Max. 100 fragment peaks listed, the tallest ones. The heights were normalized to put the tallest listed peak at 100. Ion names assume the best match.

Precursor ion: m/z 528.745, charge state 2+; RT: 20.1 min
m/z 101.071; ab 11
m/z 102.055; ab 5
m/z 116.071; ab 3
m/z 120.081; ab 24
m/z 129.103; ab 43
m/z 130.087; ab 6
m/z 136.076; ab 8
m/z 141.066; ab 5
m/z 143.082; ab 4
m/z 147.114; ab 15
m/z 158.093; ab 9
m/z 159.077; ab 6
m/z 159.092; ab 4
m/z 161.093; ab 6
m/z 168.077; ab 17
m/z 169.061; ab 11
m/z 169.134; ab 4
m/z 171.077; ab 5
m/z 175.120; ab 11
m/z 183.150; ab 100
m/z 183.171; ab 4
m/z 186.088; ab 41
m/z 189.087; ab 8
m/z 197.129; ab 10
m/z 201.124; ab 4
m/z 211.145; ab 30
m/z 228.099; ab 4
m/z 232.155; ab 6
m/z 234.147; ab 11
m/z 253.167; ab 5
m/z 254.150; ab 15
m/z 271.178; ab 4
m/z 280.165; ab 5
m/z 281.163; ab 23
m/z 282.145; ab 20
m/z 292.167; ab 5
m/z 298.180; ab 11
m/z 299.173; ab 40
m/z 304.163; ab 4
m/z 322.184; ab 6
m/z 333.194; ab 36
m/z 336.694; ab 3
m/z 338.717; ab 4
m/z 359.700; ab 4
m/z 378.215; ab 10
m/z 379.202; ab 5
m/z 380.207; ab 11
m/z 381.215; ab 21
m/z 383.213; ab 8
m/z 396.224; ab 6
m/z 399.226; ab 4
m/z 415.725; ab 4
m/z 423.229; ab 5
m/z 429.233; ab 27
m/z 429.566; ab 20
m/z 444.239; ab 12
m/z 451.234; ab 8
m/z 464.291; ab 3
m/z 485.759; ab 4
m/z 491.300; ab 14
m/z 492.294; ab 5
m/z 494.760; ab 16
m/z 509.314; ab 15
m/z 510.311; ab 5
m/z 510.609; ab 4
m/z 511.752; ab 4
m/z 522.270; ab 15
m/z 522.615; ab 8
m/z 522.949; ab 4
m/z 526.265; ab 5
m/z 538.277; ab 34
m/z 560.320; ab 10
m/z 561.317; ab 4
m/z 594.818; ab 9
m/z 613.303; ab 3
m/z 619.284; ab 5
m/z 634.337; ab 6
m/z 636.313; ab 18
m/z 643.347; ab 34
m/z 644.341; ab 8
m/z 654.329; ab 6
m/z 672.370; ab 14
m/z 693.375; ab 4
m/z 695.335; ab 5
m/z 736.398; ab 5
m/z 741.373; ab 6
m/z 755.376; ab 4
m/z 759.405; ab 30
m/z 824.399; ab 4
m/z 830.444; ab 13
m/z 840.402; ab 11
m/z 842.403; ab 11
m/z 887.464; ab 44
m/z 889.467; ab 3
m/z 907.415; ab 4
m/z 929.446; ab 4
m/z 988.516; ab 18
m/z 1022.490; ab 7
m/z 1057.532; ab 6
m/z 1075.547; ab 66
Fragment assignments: 175.120 (y1) | 304.163 (y2) | 451.234 (y3) | 522.270 (y4) | 636.313 (y5) | 840.402 (y7) | 158.093 (y1-NH3) | 619.284 (y5-NH3) | 102.055 (a1) | 189.087 (a2) | 120.081 (imm. F)
Potential peptides:
#1 ESGFNAFER, probability 0.90
Modifications: none
Calculated monoisotopic mass: 1055.4672 Da
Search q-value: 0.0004
From protein: PRC-barrel domain protein (DEACI_1394, A0A8S0XBC6)
Protein positions: 193-201
Organism: Acididesulfobacillus acetoxydans
Observed mass: 1055.475 Da
Order taken from the database: E1-S2, G3-F4
Probably mixed in: QGIPISTGASYKFSK, 3+, precursor 528.62. Ions: 147.114 (y1) | 186.088 (b2) | 234.147 (y2) | 299.173 (b3) | 381.215 (y3) | 396.224 (b4) | 509.314 (b5) | 759.405 (y6) | 830.444 (y7) | 887.464 (y8) | 988.516 (y9) | 1075.547 (b11)

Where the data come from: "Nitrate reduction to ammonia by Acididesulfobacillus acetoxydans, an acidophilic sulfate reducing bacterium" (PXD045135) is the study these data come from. Organism(s): Acididesulfobacillus acetoxydans. Conditions of this sample: strain: DSM 29876; material: cells; medium: anoxic basal medium with glycerol and yeast extract; time: mid-exponential phase; treatment: sulfate as electron acceptor (20 mM sulfate). The digestion used trypsin. Acquired on Orbitrap Exploris 480 with HCD.